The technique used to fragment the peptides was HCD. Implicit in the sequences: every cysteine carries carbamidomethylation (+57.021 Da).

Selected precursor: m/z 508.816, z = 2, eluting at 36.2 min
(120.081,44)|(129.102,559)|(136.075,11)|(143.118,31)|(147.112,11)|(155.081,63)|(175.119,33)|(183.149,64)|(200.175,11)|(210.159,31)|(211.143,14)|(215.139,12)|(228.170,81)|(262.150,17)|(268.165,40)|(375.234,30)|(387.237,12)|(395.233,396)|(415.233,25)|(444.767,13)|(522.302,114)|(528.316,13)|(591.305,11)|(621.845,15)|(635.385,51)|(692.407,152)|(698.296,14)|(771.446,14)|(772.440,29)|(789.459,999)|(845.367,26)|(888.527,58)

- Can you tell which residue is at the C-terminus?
  Arginine (R)

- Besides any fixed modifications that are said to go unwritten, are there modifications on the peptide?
  No reportable modification.

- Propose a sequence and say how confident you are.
  1) KVPGIFISR (prob. 99%)

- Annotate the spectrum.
  - 120.081: imm(F)
- 155.081: internal PG
- 175.119: y1
- 200.175: a2
- 210.159: b2-H2O
- 211.143: b2-NH3
- 228.170: b2
- 262.150: y2
- 268.165: internal PGI
- 375.234: y3
- 395.233: y7 2+
- 415.233: internal PGIF
- 444.767: y8 2+
- 522.302: y4
- 528.316: internal PGIFI
- 635.385: y5
- 692.407: y6
- 771.446: y7-H2O
- 772.440: y7-NH3
- 789.459: y7
- 888.527: y8

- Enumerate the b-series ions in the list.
  b2.

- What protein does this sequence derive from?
  Partitioning defective 6 homolog beta (PARD6B, Q9BYG5), residues 188 to 196; the same sequence is also encoded elsewhere (other genes: 1).